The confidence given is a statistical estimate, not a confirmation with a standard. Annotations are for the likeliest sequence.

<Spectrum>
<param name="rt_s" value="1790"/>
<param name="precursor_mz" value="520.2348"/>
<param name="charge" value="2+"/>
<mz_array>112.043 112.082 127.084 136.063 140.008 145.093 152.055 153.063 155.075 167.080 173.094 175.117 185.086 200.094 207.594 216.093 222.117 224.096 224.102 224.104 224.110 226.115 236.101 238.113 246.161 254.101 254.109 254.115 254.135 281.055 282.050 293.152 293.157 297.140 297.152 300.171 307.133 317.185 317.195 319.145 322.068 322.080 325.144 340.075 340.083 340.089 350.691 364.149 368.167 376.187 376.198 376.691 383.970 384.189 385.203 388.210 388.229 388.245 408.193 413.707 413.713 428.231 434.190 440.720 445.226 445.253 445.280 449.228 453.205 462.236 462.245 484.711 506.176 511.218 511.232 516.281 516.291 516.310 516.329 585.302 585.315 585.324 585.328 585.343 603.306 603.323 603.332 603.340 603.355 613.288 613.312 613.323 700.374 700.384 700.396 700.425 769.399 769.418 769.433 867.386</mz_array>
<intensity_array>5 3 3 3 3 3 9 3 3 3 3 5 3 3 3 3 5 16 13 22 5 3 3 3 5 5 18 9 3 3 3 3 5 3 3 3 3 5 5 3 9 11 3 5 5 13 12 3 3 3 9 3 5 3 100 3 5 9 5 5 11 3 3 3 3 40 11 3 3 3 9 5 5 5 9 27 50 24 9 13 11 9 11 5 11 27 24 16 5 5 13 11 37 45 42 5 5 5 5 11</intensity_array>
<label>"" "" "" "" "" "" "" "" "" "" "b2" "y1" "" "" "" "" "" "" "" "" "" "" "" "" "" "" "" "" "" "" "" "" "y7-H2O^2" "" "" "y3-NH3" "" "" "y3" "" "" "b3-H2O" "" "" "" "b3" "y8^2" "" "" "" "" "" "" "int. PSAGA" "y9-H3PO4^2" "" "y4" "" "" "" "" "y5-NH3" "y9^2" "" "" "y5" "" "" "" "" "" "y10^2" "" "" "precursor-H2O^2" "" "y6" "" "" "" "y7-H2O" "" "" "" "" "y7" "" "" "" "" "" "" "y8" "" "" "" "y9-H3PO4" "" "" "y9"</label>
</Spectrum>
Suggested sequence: ATS[+79.9663]PSAGAAAR
Assignment confidence: 0.99
PTMs: phosphorylation on S3 | Molecular formula: C38H67N14O18P | Error: +5.3 ppm | Explained intensity: 38% | Cleavages seen: 9 of 10 | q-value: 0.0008 | Species: Chlamydomonas reinhardtii | Neutral mass: 1038.455 Da | Order taken from the database: none

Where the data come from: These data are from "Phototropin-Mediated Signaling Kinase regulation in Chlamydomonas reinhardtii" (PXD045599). Taxon: Chlamydomonas reinhardtii. Proteins were subjected to digestion with trypsin. Tandem mass spectra were obtained on TripleTOF 5600.